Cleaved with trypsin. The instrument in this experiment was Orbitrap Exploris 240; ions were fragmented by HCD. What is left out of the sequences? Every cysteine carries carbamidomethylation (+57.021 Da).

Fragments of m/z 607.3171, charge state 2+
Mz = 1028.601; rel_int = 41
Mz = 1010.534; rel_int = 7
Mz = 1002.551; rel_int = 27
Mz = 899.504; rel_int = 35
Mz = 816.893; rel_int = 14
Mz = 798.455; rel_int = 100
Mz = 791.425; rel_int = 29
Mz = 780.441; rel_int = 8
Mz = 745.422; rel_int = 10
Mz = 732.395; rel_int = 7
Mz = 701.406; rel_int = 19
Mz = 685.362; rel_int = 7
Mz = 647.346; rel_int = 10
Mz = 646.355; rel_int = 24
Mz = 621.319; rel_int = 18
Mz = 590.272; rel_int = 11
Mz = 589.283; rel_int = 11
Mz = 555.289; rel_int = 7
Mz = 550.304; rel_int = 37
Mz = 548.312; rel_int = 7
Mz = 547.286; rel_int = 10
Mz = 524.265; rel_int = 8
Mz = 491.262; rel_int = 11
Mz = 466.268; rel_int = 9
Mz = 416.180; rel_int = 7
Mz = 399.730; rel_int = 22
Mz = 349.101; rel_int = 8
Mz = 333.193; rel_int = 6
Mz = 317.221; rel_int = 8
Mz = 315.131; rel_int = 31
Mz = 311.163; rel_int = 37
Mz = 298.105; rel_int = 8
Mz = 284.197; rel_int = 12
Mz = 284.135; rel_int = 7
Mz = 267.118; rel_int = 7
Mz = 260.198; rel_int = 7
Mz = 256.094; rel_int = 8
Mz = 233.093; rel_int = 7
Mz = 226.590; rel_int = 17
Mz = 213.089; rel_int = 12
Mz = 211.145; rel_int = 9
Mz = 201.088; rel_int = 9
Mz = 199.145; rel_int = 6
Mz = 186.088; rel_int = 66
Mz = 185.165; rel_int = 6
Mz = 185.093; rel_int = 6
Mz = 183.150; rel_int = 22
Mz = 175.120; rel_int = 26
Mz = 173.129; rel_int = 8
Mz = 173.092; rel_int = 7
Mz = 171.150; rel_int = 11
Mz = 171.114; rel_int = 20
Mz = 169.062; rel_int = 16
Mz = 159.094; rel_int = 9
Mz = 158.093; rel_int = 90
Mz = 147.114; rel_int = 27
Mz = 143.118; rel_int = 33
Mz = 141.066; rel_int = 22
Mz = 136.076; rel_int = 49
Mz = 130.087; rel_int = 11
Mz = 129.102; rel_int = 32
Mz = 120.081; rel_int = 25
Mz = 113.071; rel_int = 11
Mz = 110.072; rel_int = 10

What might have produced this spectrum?
NAETPPLSAWK, probability 99%

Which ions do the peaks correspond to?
{"129.102": "y1-H2O", "130.087": "y1-NH3", "147.114": "y1", "158.093": "a2", "159.094": "W immonium", "169.062": "b2-NH3", "173.092": "int AE-CO", "183.150": "int PL-CO", "186.088": "b2", "201.088": "int AE", "211.145": "int PL", "298.105": "b3-NH3", "315.131": "b3", "333.193": "y2", "399.730": "y7++", "416.180": "b4", "466.268": "int PPLSA", "491.262": "y4", "701.406": "y6", "780.441": "y7-H2O", "798.455": "y7", "899.504": "y8", "1010.534": "y9-H2O"}

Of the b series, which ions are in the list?
b2, b3 and b4.

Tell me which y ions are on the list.
y1, y2, y4, y6, y7 and y8.

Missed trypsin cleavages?
No missed cleavages.